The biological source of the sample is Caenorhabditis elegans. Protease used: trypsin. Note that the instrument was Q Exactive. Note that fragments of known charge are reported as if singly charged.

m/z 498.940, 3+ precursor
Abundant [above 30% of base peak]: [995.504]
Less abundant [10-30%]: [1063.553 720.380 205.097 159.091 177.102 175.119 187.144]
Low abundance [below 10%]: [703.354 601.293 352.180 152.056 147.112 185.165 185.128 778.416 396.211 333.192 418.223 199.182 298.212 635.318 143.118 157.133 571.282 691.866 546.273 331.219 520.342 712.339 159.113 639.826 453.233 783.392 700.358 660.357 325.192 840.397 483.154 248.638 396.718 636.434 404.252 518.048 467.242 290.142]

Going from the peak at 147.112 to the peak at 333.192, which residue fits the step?
They sit 186.080 apart, and that matches tryptophan (W) (residue mass 186.079).

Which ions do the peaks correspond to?
147.112,y1
159.091,imm. W
199.182,a2
325.192,b5²⁺
333.192,y2
418.223,b7²⁺
700.358,y6-NH3
778.416,b6
1063.553,b9

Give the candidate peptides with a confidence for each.
1) LLRHEEGIDVWK (99%)

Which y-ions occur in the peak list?
y1 and y2.

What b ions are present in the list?
b5, b6, b7 and b9.

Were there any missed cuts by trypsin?
Count: 1. Location: after R3.

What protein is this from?
HEAT repeat-containing protein 1 homolog (toe-1, Q23495), residues 324 to 335.